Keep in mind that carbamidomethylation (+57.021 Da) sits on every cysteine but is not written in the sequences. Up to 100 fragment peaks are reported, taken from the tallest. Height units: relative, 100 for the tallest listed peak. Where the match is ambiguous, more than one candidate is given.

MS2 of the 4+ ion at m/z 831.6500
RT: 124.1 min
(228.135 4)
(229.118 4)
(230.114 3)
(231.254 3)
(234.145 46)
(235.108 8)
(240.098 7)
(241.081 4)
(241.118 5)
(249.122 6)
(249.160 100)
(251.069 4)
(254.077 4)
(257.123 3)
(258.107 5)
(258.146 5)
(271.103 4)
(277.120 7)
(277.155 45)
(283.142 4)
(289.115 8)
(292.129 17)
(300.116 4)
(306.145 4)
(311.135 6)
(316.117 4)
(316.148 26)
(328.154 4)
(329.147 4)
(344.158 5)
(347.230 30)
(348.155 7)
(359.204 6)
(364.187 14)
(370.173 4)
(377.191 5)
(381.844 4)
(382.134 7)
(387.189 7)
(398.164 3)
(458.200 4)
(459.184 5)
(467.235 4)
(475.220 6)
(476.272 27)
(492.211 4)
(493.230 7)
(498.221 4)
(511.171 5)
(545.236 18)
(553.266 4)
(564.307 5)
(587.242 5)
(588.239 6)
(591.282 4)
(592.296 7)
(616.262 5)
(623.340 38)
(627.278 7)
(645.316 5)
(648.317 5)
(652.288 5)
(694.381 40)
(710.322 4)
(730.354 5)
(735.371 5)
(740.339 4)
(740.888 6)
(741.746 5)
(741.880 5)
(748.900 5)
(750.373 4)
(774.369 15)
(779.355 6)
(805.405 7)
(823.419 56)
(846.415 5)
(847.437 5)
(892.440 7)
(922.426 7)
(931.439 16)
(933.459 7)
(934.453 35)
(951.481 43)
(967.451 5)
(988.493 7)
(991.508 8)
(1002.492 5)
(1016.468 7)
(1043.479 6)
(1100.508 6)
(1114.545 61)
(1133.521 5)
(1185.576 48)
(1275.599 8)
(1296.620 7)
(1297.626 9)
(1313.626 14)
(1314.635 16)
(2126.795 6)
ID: YLSEVASGDNKQTTVSNSQQAYQEAFEISK with an M+1 precursor - leaning; alternatively YLSEVASGDNKQTTVSN(+0.98)SQQAYQEAFEISK - doubtful
Peak labels under the best match:
| m/z | ion |
|---|---|
| 234.145 | y2 |
| 347.230 | y3 |
| 476.272 | y4 |
| 623.340 | y5 |
| 694.381 | y6 |
| 823.419 | y7 |
| 951.481 | y8 |
| 1114.545 | y9 |
| 1185.576 | y10 |
| 1313.626 | y11 |
| 277.155 | b2 |
| 364.187 | b3 |
| 493.230 | b4 |
| 592.296 | b5 |
| 750.373 | b7 |
| 922.426 | b9 |
| 805.405 | y7-H2O |
| 933.459 | y8-H2O |
| 934.453 | y8-NH3 |
| 467.235 | y8-H2O^2 |
| 1296.620 | y11-NH3 |
| 648.317 | y11-H2O^2 |
| 475.220 | b4-H2O |
| 1275.599 | b12-NH3 |
| 249.160 | a2 |
| 564.307 | a5 |
| 229.118 | int(EV) |
| 230.114 | int(QT) |
| 235.108 | int(AY) |
| 240.098 | int(QE-H2O) |
| 249.122 | int(FE-CO) |
| 257.123 | int(QQ) |
| 258.107 | int(QE) |
| 258.146 | int(VAS) |
| 271.103 | int(SNS-H2O) |
| 277.120 | int(FE) |
| 289.115 | int(SNS) |
| 292.129 | int(YQ) |
| 311.135 | int(QEA-H2O) |
| 329.147 | int(QEA) |
| 344.158 | int(SQQ) |
| 348.155 | int(EAF) |
| 387.189 | int(SEVA) |
| 458.200 | int(NSQQ) |
| 492.211 | int(AYQE) |
| 1297.626 | y11-NH3 13C |
| 1314.635 | y11 13C |

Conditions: organism=Homo sapiens. Conditions of this sample: material: colon mucosa biopsy (sigmoid); clinical group: ulcerative colitis (non-inflamed tissue); method: nanoLC C18, Q Exactive Plus, positive DDA, label-free. The sample was digested using trypsin. These are HCD spectra.